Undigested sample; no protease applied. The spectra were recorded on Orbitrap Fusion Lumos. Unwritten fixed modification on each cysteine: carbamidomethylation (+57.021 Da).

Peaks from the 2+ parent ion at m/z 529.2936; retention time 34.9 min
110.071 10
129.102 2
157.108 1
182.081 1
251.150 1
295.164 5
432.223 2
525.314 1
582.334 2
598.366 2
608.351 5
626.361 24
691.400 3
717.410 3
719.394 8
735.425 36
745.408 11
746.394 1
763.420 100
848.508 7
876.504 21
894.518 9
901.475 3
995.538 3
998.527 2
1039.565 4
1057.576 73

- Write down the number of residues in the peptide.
  Residue count: 9.

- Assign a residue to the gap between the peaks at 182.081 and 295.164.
  The match is leucine or isoleucine (L/I): gap 113.083, residue mass 113.084.

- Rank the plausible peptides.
  * RPITGTHLY	99%

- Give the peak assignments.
  182.081 -> y1 +Y, 295.164 -> y2 +L, 432.223 -> y3 +H, 901.475 -> y8, 525.314 -> b5, 626.361 -> b6 +T, 763.420 -> b7 +H, 876.504 -> b8 +L, 608.351 -> b6-H2O, 745.408 -> b7-H2O, 746.394 -> b7-NH3, 598.366 -> a6, 735.425 -> a7, 848.508 -> a8, 1057.576 -> prec, 251.150 -> int. HL, 110.071 -> immonium H